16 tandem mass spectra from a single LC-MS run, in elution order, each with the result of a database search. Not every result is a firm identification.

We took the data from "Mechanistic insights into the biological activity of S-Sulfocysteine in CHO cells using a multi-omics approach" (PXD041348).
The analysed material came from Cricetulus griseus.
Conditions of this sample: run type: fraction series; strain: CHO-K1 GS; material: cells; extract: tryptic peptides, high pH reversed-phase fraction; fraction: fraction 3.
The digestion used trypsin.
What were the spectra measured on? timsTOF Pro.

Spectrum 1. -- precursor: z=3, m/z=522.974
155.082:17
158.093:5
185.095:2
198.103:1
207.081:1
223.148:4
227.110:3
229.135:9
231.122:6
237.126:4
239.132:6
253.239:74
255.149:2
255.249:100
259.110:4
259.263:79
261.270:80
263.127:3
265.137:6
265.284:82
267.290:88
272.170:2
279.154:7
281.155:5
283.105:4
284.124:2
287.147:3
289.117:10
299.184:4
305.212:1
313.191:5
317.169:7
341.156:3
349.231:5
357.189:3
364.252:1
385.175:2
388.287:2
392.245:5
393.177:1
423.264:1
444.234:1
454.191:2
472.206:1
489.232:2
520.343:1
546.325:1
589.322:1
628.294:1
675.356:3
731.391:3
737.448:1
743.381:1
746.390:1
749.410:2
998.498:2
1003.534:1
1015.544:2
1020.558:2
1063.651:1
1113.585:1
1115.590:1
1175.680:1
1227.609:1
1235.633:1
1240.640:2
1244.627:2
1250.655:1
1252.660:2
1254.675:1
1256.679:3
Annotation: no ion series assigned
Sequences that fit: no peptide assigned
Neutral mass: 1565.900 Da

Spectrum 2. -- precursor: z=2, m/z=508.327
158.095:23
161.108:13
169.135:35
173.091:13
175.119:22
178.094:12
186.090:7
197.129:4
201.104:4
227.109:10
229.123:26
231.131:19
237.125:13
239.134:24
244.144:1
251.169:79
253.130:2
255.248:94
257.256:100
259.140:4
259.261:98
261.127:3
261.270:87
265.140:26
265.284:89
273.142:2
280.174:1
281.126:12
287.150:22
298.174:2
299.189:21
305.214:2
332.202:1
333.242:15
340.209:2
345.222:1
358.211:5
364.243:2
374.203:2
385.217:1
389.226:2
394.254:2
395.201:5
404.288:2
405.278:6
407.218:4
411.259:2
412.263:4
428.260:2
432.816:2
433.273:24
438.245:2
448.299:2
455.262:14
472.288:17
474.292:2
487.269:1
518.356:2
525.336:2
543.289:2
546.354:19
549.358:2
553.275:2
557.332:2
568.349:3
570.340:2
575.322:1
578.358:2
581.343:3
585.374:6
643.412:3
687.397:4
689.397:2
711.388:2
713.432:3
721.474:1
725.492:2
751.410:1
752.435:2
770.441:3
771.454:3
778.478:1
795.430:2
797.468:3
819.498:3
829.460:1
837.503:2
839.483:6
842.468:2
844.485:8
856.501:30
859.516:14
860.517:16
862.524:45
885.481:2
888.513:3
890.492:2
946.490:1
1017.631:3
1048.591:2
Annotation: no ion series assigned
Sequences that fit: unassigned
Neutral mass: 1014.639 Da

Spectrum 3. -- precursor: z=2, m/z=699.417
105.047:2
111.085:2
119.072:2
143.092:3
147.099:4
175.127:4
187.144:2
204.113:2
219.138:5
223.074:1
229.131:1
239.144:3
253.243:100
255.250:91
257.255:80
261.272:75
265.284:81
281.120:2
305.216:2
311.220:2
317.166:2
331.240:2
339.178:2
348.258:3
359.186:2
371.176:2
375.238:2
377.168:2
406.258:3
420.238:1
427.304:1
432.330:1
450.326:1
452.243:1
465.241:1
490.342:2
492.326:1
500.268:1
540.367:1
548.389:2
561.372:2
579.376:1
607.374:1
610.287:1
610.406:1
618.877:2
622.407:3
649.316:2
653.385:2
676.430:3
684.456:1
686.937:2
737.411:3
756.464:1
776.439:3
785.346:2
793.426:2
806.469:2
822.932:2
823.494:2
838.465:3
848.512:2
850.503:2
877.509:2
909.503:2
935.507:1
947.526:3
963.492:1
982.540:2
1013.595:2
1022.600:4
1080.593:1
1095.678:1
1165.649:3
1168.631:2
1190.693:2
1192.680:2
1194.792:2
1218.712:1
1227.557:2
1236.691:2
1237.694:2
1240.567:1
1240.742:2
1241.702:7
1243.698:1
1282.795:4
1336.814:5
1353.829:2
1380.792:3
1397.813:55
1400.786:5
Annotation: 737.411 = y4; 838.465 = y5 +T; 909.503 = y6 +A; 1022.600 = y7 +L; 776.439 = b5; 947.526 = b7 +GN; 348.258 = a1; 305.216 = whole tag
Sequences that fit:
#1 (tmtpro)-ALATDGNK(tmtpro) [75%]
Neutral mass: 1396.819 Da

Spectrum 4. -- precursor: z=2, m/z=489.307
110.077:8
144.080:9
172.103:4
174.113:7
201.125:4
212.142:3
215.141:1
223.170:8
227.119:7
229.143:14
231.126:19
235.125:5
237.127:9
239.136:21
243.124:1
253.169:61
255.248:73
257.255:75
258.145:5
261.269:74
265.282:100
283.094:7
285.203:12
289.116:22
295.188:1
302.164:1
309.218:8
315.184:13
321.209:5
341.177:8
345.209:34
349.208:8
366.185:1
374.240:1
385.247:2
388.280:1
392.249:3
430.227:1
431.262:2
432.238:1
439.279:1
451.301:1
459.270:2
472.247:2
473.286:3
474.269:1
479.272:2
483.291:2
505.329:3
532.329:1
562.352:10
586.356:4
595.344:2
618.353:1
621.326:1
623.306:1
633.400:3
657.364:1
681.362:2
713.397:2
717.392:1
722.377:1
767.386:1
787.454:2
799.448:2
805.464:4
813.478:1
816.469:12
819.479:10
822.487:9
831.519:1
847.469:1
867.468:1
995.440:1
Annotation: 473.286 = y5; 586.356 = y6 +L; 392.249 = b1 +(tmtpro)-S; 505.329 = b2 +L; 562.352 = b3 +G; 633.400 = b4 +A
Sequences that fit:
#1 (tmtpro)-SLGALGR [30%]
Neutral mass: 976.599 Da

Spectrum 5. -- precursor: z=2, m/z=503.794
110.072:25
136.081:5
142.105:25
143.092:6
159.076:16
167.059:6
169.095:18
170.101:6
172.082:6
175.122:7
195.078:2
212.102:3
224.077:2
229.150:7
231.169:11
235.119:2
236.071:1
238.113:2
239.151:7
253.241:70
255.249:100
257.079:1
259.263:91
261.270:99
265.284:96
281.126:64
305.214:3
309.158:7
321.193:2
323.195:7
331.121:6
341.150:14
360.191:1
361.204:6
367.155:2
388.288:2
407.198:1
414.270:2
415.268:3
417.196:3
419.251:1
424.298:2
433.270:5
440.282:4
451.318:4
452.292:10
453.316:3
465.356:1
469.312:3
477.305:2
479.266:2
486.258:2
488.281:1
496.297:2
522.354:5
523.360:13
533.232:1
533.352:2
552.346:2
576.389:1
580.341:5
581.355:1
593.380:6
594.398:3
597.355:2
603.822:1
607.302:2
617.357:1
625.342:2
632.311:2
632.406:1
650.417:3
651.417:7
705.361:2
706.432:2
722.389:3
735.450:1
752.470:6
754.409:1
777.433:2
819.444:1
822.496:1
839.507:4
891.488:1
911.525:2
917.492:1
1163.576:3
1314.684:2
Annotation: no ion series assigned
Sequences that fit: not identified
Neutral mass: 1005.573 Da

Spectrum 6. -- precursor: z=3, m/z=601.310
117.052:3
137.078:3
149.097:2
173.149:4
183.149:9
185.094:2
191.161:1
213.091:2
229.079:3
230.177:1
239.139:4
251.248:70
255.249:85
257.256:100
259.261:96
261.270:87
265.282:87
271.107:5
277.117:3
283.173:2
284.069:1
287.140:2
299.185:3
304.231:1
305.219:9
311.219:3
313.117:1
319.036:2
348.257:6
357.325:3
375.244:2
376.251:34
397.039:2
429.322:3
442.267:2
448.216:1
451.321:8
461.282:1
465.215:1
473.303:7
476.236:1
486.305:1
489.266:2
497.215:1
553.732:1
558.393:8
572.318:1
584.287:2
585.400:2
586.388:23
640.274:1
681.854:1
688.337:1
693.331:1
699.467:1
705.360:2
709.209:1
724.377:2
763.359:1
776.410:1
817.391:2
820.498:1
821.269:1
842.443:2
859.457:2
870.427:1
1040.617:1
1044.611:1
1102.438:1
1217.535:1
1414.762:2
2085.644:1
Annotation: no ion series assigned
Sequences that fit: no confident match
Neutral mass: 1800.908 Da

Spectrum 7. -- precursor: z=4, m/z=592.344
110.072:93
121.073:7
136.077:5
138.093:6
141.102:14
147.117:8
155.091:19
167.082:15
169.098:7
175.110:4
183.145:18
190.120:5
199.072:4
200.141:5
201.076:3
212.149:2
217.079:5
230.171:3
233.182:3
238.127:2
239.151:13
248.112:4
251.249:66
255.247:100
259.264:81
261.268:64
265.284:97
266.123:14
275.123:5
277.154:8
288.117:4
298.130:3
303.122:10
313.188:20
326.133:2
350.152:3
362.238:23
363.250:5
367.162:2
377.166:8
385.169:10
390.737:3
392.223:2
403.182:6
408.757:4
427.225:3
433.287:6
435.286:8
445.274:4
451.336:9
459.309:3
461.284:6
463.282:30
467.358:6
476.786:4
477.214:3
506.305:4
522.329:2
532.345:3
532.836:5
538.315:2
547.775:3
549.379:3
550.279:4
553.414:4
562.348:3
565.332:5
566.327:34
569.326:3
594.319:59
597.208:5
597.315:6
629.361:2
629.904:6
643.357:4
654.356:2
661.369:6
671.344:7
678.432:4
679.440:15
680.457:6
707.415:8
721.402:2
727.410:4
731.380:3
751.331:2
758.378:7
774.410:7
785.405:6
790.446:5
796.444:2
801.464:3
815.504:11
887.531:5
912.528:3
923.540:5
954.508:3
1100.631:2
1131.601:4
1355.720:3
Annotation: 815.504 = y4; 476.786 = y5²⁺ +H; 362.238 = b1 +(tmtpro)-G; 463.282 = b2 +T; 594.319 = b3 +M; 707.415 = b4 +I; 445.274 = b2-H2O; 435.286 = a2; 566.327 = a3; 288.117 = int. SEA; 385.169 = int. PSEA; 403.182 = int. HHQ; 461.284 = int. PLLH; 110.072 = imm. H
Sequences that fit:
#1 (tmtpro)-GTMIPSEAPLLHHQVK(tmtpro) [30%]
Neutral mass: 2365.347 Da

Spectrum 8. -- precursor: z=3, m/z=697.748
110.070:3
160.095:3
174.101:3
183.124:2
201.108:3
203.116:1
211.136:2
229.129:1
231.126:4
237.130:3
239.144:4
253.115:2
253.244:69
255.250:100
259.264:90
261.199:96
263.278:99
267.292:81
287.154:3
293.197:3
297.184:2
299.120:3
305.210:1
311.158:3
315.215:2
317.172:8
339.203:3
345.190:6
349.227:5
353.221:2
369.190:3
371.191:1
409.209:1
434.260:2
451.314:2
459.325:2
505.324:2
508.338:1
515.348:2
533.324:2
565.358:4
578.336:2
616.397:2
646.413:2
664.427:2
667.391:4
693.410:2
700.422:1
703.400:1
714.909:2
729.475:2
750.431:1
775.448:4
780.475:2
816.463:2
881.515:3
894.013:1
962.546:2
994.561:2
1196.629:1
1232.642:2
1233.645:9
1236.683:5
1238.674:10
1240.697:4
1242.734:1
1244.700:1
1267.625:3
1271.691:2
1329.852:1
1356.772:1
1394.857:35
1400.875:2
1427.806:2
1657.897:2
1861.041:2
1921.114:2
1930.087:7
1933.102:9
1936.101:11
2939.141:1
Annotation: no ion series assigned
Sequences that fit: unidentified
Neutral mass: 2090.222 Da

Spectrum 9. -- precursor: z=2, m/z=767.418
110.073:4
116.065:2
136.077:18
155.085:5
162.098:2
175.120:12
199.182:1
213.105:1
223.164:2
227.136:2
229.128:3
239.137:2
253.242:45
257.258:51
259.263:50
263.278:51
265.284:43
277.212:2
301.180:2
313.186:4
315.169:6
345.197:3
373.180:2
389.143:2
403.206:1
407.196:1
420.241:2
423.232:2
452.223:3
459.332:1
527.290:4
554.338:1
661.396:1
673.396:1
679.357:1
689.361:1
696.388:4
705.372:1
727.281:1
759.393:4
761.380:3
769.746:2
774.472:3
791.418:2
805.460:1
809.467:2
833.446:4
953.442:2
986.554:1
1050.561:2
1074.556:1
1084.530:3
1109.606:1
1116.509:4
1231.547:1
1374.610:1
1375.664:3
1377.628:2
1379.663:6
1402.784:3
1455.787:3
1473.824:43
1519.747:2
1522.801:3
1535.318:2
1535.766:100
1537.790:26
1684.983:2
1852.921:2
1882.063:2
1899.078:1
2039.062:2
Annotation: no ion series assigned
Sequences that fit: no peptide assigned
Neutral mass: 1532.821 Da

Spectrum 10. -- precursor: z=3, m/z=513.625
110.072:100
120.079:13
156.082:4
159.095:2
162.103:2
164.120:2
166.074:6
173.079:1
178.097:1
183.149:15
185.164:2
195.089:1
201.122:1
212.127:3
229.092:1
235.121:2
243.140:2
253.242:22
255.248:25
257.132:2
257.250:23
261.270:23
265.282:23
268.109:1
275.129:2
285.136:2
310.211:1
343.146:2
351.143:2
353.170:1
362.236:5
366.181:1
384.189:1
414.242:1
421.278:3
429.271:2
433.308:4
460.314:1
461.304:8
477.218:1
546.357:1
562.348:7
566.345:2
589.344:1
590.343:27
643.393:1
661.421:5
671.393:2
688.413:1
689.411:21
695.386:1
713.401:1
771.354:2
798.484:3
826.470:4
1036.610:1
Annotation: no ion series assigned
Sequences that fit: no reliable match
Neutral mass: 1537.853 Da

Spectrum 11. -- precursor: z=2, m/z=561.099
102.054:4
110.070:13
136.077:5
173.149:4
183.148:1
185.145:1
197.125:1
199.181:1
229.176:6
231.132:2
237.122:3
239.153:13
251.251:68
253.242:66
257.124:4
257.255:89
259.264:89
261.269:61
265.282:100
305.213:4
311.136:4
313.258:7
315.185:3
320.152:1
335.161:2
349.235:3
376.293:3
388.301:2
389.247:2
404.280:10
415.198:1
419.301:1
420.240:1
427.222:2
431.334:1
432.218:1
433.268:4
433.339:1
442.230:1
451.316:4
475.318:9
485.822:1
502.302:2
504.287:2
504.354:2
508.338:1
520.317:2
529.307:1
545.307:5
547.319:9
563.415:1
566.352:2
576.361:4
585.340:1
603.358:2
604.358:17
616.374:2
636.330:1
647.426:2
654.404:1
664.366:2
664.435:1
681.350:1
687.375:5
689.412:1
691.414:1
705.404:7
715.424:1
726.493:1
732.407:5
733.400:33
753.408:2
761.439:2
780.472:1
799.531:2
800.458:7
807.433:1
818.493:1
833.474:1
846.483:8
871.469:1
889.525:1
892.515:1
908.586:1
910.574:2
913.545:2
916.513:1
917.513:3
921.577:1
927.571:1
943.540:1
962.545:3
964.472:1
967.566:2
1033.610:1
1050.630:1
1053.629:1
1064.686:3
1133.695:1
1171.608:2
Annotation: no ion series assigned
Sequences that fit: not identified
Neutral mass: 1120.183 Da

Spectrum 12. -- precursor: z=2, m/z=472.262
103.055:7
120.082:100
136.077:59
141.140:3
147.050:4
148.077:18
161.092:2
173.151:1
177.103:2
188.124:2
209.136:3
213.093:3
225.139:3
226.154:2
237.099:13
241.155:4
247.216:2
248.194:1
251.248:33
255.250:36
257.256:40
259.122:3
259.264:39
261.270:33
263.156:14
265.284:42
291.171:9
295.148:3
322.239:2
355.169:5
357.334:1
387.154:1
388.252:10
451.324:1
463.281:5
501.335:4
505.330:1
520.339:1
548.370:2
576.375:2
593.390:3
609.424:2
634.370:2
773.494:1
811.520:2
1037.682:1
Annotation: no ion series assigned
Sequences that fit: none found
Neutral mass: 942.509 Da

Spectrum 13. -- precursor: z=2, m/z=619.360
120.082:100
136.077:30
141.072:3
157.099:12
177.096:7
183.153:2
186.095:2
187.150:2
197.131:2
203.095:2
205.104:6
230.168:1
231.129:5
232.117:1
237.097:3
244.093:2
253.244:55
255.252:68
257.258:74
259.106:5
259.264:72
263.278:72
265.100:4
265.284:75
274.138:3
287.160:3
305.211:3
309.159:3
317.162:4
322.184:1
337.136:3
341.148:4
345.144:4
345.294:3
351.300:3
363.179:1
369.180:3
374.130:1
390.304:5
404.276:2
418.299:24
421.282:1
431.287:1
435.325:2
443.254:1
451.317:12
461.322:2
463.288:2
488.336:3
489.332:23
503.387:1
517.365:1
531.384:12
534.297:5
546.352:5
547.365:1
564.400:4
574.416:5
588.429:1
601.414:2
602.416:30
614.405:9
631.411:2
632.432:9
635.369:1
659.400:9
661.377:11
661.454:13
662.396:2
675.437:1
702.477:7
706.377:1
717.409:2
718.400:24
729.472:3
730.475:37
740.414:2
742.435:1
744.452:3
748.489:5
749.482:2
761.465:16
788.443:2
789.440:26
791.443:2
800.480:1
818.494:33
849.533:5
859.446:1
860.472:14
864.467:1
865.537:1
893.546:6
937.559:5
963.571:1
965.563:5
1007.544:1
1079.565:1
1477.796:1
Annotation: 274.138 = y3 +PSA; 418.299 = b1 +(tmtpro)-L; 489.332 = b2 +A; 602.416 = b3 +L; 730.475 = b4 +Q; 893.546 = b5 +Y; 390.304 = a1; 574.416 = a3; 702.477 = a4; 865.537 = a5; 136.077 = imm. Y; 305.211 = whole tag
Sequences that fit:
#1 (tmtpro)-LALQYAPSA [40%]
Neutral mass: 1236.705 Da

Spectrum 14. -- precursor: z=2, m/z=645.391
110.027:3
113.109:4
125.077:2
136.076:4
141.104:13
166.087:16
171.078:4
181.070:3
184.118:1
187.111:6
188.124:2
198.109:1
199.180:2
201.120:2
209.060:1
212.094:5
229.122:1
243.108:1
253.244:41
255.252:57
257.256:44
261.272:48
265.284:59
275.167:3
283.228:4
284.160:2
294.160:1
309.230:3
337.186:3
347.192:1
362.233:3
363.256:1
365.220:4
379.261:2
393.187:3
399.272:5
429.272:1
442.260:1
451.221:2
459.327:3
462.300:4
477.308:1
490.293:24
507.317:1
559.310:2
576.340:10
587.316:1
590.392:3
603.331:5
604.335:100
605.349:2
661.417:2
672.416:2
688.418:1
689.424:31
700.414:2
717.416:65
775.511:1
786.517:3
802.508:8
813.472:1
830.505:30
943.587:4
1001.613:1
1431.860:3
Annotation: no ion series assigned
Sequences that fit: unknown
Neutral mass: 1288.767 Da

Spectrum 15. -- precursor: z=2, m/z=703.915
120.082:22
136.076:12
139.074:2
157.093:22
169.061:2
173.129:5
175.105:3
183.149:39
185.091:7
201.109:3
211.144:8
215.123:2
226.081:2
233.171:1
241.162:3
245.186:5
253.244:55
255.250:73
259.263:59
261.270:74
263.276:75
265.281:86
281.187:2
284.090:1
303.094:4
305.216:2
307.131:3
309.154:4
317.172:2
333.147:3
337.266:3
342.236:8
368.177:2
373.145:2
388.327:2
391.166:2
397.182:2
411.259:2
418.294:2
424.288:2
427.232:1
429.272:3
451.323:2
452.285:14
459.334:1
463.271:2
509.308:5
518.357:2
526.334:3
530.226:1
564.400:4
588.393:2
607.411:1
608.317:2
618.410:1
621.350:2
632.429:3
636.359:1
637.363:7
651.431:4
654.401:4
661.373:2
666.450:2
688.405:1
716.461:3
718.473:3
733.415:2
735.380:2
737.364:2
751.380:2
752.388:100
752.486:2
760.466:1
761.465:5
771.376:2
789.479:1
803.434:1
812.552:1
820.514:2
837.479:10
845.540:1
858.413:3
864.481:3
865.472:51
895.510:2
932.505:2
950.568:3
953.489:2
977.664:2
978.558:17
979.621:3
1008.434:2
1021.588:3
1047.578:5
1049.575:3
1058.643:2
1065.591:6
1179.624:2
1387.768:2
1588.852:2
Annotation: no ion series assigned
Sequences that fit: unknown
Neutral mass: 1405.815 Da

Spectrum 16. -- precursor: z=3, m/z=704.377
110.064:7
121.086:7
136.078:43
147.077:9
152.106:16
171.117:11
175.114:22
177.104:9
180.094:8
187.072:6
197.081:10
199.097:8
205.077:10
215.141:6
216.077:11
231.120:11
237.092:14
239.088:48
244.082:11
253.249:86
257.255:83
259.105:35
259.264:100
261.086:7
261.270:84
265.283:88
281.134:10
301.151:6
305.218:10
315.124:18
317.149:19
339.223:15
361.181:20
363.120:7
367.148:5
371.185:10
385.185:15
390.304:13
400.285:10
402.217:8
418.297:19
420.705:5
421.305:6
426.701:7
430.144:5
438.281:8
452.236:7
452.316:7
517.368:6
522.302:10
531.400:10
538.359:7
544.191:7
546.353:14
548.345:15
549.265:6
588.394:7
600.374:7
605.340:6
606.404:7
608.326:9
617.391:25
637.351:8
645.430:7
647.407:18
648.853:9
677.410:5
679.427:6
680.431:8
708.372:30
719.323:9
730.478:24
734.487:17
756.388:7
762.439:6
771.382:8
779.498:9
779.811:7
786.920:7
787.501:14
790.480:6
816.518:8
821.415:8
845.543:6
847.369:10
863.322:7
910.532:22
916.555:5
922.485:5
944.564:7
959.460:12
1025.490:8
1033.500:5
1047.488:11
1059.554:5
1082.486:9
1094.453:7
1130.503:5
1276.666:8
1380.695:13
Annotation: 522.302 = y4; 708.372 = y6 +GE; 1082.486 = y9 +ENM; 418.297 = b1 +(tmtpro)-L; 546.353 = b2 +Q; 617.391 = b3 +A; 730.478 = b4 +L; 787.501 = b5 +G; 916.555 = b6 +E; 600.374 = b3-NH3; 390.304 = a1
Sequences that fit:
#1 (tmtpro)-LQALGELENMGELFSR [90%]
Modified residues: a TMTpro tag on the N-terminus | Formula: C86[13C]7H152N22[15N]2O29S | Theoretical neutral mass: 2110.1053 Da | Matched intensity: 11% | Neutral mass: 2110.109 Da | Order taken from the database: E8-M10, G11-E12, L13-R16